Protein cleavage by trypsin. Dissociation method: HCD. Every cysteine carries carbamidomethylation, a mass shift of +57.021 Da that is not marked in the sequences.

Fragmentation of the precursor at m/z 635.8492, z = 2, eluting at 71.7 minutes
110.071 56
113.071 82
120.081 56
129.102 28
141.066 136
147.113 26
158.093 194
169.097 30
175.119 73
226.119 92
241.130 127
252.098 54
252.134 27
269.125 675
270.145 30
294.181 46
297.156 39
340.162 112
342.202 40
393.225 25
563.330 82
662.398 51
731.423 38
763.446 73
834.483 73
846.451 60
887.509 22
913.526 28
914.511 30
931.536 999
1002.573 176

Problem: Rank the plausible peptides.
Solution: (+43.01)-PQAPATVGLAFR
Conf.: 0.99

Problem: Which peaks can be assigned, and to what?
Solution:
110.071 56 ?
113.071 82 a1
120.081 56 F immonium
129.102 28 ?
141.066 136 b1
147.113 26 ?
158.093 194 y1-NH3
169.097 30 int(AP)
175.119 73 y1
226.119 92 ?
241.130 127 a2
252.098 54 b2-NH3
252.134 27 int(PAT-H2O)
269.125 675 b2
270.145 30 int(PAT)
294.181 46 ?
297.156 39 int(QAP)
340.162 112 b3
342.202 40 ?
393.225 25 y3
563.330 82 y5
662.398 51 y6
731.423 38 ?
763.446 73 y7
834.483 73 y8
846.451 60 ?
887.509 22 ?
913.526 28 y9-H2O
914.511 30 y9-NH3
931.536 999 y9
1002.573 176 y10

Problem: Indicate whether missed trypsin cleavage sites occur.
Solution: Zero missed sites.